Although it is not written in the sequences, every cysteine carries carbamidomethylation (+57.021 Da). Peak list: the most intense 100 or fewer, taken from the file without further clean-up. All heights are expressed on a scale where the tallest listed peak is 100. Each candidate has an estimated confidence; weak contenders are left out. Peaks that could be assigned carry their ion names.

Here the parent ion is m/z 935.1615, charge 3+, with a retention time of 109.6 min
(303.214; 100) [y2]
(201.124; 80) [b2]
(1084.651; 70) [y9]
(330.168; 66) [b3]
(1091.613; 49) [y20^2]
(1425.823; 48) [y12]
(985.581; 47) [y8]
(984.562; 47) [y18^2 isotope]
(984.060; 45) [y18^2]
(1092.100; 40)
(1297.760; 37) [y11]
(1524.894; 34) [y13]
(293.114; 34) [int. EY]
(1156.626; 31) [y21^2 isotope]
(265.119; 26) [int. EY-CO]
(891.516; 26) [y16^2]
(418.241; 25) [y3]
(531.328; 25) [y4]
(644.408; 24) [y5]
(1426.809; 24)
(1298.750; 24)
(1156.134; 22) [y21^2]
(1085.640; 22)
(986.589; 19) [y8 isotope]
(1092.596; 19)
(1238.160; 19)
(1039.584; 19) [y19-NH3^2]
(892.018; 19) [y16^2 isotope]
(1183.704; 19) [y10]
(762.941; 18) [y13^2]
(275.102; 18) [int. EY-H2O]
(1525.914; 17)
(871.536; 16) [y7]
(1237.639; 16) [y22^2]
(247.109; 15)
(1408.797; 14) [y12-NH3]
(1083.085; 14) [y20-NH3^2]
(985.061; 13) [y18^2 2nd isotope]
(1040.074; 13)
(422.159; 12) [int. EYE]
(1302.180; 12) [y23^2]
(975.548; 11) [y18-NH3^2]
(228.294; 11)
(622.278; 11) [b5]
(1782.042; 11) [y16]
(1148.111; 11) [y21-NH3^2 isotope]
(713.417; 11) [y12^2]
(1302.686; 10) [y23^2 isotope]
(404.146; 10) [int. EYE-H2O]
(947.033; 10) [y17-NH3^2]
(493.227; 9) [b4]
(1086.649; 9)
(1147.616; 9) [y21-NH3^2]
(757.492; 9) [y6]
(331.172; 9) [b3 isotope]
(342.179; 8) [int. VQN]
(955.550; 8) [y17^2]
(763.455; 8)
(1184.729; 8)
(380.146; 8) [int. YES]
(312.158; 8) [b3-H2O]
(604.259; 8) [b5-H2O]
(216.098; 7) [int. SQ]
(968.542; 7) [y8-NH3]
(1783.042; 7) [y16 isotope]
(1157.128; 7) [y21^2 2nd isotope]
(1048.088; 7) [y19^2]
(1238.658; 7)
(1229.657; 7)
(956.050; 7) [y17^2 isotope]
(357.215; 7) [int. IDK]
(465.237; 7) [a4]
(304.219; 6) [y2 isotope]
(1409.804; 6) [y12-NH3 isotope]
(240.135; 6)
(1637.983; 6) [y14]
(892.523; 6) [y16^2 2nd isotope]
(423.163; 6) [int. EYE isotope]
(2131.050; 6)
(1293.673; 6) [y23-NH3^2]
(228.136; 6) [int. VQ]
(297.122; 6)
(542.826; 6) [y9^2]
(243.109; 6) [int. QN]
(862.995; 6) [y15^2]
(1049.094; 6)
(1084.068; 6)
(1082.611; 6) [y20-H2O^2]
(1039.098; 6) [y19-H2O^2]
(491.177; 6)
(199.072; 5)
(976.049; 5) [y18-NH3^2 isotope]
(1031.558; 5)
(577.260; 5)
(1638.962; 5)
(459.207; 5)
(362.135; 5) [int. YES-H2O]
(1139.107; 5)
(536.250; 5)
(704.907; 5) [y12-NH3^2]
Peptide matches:
1. SLEYESQGQGSIVQNVVNNLIIDKR | 99%
PTMs: none | Share of listed intensity explained: 81% | Bonds covered: 22 of 24 | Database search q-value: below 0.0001 | Neutral mass: 2802.463 Da | Residues the ladder does not order: S1-L2, K24-R25

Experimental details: Source species: Bombyx mori. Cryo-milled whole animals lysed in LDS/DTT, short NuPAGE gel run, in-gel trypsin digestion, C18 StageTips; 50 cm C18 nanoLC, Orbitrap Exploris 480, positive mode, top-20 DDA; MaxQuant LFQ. Recorded for this sample: material: whole animal; time: pupa, day 3 post-pupation; stage: pupa. Digestion: trypsin. The peptide ions were fragmented by HCD; the mass spectrometer was Orbitrap Exploris 480.